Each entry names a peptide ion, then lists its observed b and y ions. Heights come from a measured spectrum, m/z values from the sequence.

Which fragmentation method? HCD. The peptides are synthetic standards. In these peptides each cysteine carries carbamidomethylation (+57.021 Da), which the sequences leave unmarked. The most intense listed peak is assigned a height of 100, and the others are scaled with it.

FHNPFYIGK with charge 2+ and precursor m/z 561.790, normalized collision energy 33
147.1128	17	y1
204.1343	41	y2
285.1346	100	b2
317.2183	15	y3
399.1775	35	b3
480.2816	18	y4
488.2560	25	y8++
496.2303	2	b4
627.3501	6	y5
643.2987	11	b5
724.4028	48	y6
806.3621	11	b6
838.4457	40	y7
919.4461	3	b7
976.4676	2	b8

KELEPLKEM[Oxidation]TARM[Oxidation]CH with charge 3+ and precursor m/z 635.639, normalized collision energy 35
156.0768	86	y1
258.1448	33	b2
316.1074	14	y2
371.2289	22	b3
396.1680	3	y6++
463.1428	6	y3
469.6857	6	y7++
484.2766	6	b8++
500.2715	31	b4
597.3243	6	b5
598.2545	22	y9++
619.2439	8	y4
654.7965	8	y10++
690.2810	14	y5
703.3229	100	y11++
710.4083	19	b6
767.8442	14	y12++
791.3287	14	y6
824.3862	25	y13++
838.5033	6	b7
888.9075	22	y14++
938.3641	6	y7
1067.4067	11	y8

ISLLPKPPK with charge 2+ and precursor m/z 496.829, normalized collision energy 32
147.1128	3	y1
201.1234	27	b2
244.1656	6	y2
283.6867	7	y5++
314.2074	24	b3
340.2287	4	y6++
341.2183	100	y3
396.7707	3	y7++
427.2915	3	b4
440.2867	9	y8++
469.3133	4	y4
566.3661	79	y5
679.4501	23	y6
792.5342	20	y7
879.5662	30	y8

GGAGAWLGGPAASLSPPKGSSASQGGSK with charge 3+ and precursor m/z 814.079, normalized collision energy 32
147.1128	11	y1
186.0873	9	b3
234.1448	6	y2
243.1088	21	b4
291.1663	4	y3
314.1459	35	b5
348.1878	14	y4
497.2516	3	y11++
500.2252	31	b6
545.7780	3	y12++
563.2784	9	y6
594.3044	31	y13++
613.3093	17	b7
634.3155	5	y7
637.8204	7	y14++
670.3307	6	b8
694.3624	5	y15++
721.3475	4	y8
727.3522	5	b9
737.8784	6	y16++
773.3970	7	y17++
857.4420	27	y19++
865.4010	18	y10
885.9527	29	y20++
914.4634	100	y21++
966.4792	3	b12
971.0054	54	y22++
993.4960	5	y11
1064.0450	20	y23++
1090.5487	14	y12
1099.5636	4	y24++
1128.0743	3	y25++
1187.6014	78	y13
1274.6335	30	y14
1387.7175	8	y15
1474.7496	13	y16
1545.7867	3	y17

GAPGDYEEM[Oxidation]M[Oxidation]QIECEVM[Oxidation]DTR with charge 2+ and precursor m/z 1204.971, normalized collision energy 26
175.1190	6	y1
276.1666	26	y2
391.1936	8	y3
538.2290	14	y4
561.2303	5	b6
637.2974	9	y5
690.2729	6	b7
766.3400	8	y6
819.3156	5	b8
926.3706	15	y7
966.3510	3	b9
1006.3912	5	y15++
1055.4132	27	y8
1113.3864	6	b10
1140.9418	100	y18++
1168.4973	11	y9
1241.4449	3	b11
1296.5559	8	y10
1354.5289	8	b12
1443.5913	5	y11
1483.5715	3	b13
1590.6267	5	y12
1719.6693	3	y13
1848.7118	3	y14

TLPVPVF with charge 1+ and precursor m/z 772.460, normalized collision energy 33
215.1390	16	b2
265.1547	8	y2
312.1918	25	b3
362.2074	100	y3
411.2602	4	b4
461.2758	3	y4
558.3286	11	y5

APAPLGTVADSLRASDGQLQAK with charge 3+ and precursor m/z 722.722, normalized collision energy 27
147.1128	5	y1
169.0972	42	b2
218.1499	4	y2
240.1343	33	b3
337.1870	4	b4
346.2085	2	y3
450.2711	7	b5
637.3466	26	y12++
644.3726	11	y6
694.8600	2	y13++
730.3786	12	y14++
761.8966	4	b16++
779.9128	9	y15++
830.4366	11	y16++
854.4366	2	b18++
858.9474	49	y17++
915.4894	19	y18++
964.0158	100	y19++
999.5344	42	y20++
1048.0608	2	y21++

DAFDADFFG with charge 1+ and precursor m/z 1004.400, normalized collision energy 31
187.0713	33	b2
223.1077	11	y2
334.1397	70	b3
449.1667	100	b4
520.2038	25	b5
635.2308	34	b6
782.2991	14	b7

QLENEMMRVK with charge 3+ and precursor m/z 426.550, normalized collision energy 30
147.1128	28	y1
242.1499	5	b2
246.1812	7	y2
267.1650	9	y4++
332.6853	16	y5++
371.1925	2	b3
397.2066	10	y6++
402.2823	27	y3
454.2281	32	y7++
518.7493	31	y8++
533.3228	100	y4
566.2679	5	b9++
575.2914	5	y9++
664.3633	57	y5
793.4059	19	y6
907.4488	9	y7

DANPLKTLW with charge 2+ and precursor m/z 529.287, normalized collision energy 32
187.0713	57	b2
205.0972	71	y1
301.1143	20	b3
318.1812	11	y2
370.7005	2	b7++
379.2340	54	y6++
398.1670	9	b4
419.2289	16	y3
427.2425	3	b8++
436.2554	7	y7++
511.2511	7	b5
547.3239	36	y4
639.3461	2	b6
660.4079	17	y5
740.3937	26	b7
757.4607	100	y6
853.4778	12	b8
871.5036	7	y7

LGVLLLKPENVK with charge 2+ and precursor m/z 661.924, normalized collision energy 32
147.1128	33	y1
171.1128	13	b2
246.1812	7	y2
270.1812	84	b3
360.2242	10	y3
383.2653	52	b4
414.2529	6	y7++
470.7949	10	y8++
489.2667	2	y4
496.3493	34	b5
527.3370	38	y9++
576.8712	13	y10++
586.3195	100	y5
605.3819	20	y11++
609.4334	9	b6
714.4145	55	y6
737.5284	2	b7
827.4985	76	y7
940.5826	52	y8
1053.6666	21	y9
1077.6666	6	b10
1176.7351	5	b11
1209.7566	2	y11

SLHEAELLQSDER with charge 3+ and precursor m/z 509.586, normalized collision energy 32
175.1190	18	y1
201.1234	2	b2
304.1616	88	y2
317.6432	2	y5++
334.1559	2	b6++
338.1823	15	b3
390.6980	5	b7++
419.1885	16	y3
506.2205	69	y4
538.2620	21	b5
634.2791	100	y5
667.3046	98	b6
747.3632	19	y6
780.3887	79	b7
893.4727	9	b8